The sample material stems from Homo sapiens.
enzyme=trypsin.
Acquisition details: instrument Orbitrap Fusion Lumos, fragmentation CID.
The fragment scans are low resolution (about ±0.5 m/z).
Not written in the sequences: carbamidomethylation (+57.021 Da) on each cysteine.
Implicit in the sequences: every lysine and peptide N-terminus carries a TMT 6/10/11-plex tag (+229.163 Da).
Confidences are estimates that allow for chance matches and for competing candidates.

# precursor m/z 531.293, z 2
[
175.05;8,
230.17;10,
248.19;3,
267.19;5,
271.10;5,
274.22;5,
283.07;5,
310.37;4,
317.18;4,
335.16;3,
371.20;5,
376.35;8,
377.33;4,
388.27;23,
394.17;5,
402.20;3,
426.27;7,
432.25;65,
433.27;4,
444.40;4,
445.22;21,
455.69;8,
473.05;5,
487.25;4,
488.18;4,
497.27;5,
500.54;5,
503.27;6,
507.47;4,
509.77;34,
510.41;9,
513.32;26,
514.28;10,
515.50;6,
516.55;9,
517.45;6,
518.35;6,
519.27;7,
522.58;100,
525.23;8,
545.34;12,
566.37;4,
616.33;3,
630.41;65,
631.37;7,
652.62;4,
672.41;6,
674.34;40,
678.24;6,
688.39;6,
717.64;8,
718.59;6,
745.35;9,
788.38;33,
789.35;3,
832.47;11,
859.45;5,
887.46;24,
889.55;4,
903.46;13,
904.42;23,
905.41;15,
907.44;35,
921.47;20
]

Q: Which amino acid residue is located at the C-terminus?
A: Arginine (R)

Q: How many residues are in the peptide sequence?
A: Its length is 7 residues.

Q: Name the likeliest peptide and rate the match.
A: SDLENVR
Confidence in the match: confident, 99%

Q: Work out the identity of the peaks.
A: 522.58 -> precursor-18(2+) | 630.41 -> y5 | 432.25 -> b2 | 674.34 -> b4 | 788.38 -> b5 | 887.46 -> b6 | 388.27 -> y3 | 545.34 -> b3 | 745.35 -> y6 | 175.05 -> y1 | 631.37 -> y5 M+1 | 859.45 -> a6 | 274.22 -> y2 | 371.20 -> y3-17 | 317.18 -> b1 | 433.27 -> b2 M+1 | 789.35 -> b5 M+1

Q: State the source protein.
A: Sacsin (SACS, Q9NZJ4), residues 3897 to 3903.